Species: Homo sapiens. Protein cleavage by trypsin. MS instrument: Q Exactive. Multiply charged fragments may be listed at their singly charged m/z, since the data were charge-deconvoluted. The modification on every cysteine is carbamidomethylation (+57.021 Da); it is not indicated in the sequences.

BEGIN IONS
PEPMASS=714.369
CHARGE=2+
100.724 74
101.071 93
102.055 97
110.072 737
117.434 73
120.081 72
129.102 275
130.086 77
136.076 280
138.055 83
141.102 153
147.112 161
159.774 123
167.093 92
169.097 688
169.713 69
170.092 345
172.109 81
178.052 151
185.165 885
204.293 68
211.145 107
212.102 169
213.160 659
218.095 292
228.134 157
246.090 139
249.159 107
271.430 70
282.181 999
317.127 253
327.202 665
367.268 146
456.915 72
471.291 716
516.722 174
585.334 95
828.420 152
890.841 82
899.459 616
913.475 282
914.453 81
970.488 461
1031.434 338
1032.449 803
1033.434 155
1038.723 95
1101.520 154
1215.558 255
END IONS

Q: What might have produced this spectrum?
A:
#1 VLNMAAENNPNIK (confidence 99%)

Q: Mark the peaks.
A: {"185.165": "a2+", "471.291": "y4+", "327.202": "b3+", "213.160": "b2+", "899.459": "y8+", "970.488": "y9+", "129.102": "y1-H2O+", "1215.558": "y11+", "317.127": "int(NMA)", "147.112": "y1+", "1101.520": "y10+", "828.420": "y7+", "102.055": "E immonium", "585.334": "y5+", "130.086": "y1-NH3+"}

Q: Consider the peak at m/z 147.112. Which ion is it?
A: The ion at m/z 147.112 is y1+, corresponding to the last residue (K), charge 1+.